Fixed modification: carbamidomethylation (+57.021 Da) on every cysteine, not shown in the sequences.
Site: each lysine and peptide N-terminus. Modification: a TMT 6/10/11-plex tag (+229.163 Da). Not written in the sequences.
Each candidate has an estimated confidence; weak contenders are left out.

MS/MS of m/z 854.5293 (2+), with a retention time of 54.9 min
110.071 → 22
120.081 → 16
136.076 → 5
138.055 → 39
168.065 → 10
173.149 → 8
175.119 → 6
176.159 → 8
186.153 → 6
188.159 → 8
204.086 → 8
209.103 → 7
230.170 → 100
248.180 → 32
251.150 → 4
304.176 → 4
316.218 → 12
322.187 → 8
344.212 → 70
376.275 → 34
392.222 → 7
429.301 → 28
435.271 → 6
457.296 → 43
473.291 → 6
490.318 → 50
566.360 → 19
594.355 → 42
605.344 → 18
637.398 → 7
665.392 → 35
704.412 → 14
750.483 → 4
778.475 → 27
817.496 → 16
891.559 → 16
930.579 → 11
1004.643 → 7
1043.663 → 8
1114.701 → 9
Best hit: NLHALILVN(+0.98)NK (almost certain, 99%)
Theoretical neutral mass: 1707.0449 Da; Precursor error: -0.5 ppm; Matched intensity: 80%; Taxon: Homo sapiens; Stretches of unproven order: none
Interpreted peaks: whole tag 230.170, b1 344.212, y2 490.318, b2 457.296, b3 594.355, b4 665.392, y1 376.275, a2 429.301, b5 778.475, imm H 110.071, a3 566.360, y3 605.344, b6 891.559, y5 817.496, y4 704.412, a1 316.218, y6 930.579, y8 1114.701, y7 1043.663, internal-LHA 322.187, internal-HA 209.103, b7 1004.643, a4 637.398, internal-LHAL 435.271, y2-NH3 473.291, a5 750.483, internal-LH 251.150

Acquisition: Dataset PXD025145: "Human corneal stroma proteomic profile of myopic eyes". The sample is from Homo sapiens. Proteins were proteolysed with trypsin. Measured on Q Exactive (HCD).